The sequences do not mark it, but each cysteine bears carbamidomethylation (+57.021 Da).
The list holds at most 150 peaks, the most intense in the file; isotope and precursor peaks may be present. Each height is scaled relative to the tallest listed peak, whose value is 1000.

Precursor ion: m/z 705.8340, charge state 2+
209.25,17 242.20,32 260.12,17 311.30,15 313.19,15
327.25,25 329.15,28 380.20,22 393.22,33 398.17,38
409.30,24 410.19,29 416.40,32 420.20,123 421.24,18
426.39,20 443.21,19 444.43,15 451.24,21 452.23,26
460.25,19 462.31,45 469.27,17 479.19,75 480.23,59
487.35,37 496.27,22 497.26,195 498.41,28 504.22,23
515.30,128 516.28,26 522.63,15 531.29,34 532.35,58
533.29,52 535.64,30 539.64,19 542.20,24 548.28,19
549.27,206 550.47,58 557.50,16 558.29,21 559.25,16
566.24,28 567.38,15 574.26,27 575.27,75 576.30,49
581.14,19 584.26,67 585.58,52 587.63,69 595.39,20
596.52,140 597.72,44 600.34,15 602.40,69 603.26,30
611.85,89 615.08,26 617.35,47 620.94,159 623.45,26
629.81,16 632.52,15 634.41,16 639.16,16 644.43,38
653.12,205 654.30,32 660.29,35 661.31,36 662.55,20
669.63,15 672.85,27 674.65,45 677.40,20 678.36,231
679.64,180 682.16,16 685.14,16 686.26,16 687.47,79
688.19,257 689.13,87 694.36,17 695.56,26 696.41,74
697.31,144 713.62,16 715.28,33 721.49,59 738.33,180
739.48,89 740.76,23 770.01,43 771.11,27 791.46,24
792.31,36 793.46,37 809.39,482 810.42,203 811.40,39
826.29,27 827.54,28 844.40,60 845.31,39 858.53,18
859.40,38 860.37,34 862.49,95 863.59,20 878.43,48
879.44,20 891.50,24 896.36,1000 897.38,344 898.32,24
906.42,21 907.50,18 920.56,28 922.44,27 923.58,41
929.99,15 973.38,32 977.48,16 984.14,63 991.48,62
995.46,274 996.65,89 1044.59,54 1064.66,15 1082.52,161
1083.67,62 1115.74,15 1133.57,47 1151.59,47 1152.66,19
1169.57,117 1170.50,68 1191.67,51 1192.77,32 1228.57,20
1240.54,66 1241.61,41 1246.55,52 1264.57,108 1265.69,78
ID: GIASSVSMEECIK, secure
Cleavages seen: 10 of 12; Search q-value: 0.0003; Organism: Thermaerobacillus caldiproteolyticus; Precursor neutral mass: 1409.653 Da; Order not shown by the fragments: G1-I2, C11-I12
Explained peaks: 896.36 = y7; 809.39 = y6; 897.38 = y7 iso1; 995.46 = y8; 678.36 = y5; 549.27 = y4; 810.42 = y6 iso1; 497.26 = b6-H2O; 1082.52 = y9; 620.94 = y11^2+; 515.30 = b6; 420.20 = y3; 1169.57 = y10; 1264.57 = b12; 862.49 = b9; 996.65 = y8 iso1; 611.85 = y11-H2O^2+; 1265.69 = b12 iso1; 602.40 = b7; 1170.50 = y10 iso1; 584.26 = b7-H2O; 1240.54 = y11; 1083.67 = y9 iso1; 991.48 = b10; 844.40 = b9-H2O; 1246.55 = b12-H2O; 878.43 = y7-H2O; 1133.57 = b11-H2O; 1241.61 = y11 iso1; 845.31 = b9-H2O iso1; 398.17 = b5-H2O; 792.31 = y6-NH3; 661.31 = y5-NH3; 660.29 = y5-H2O; 531.29 = y4-H2O; 715.28 = b8-H2O; 973.38 = b10-H2O; 603.26 = b7 iso1; 329.15 = b4; 516.28 = b6 iso1; 791.46 = y6-H2O; 863.59 = b9 iso1; 421.24 = y3 iso1

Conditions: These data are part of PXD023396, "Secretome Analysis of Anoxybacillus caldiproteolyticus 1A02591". Species of origin: Thermaerobacillus caldiproteolyticus. Sample details: strain: 1A02591; material: culture supernatant (secretome); medium: casein medium (0.3% casein, 0.2% yeast extract, artificial seawater, pH 7.5); time: 12 h growth at 55°C; extract: TCA/acetone precipitated proteins, trypsin digest; genome: JAEILW000000000. The protease here was trypsin. These are CID spectra acquired on LTQ Orbitrap Elite. Fragment tolerance: 0.5 m/z.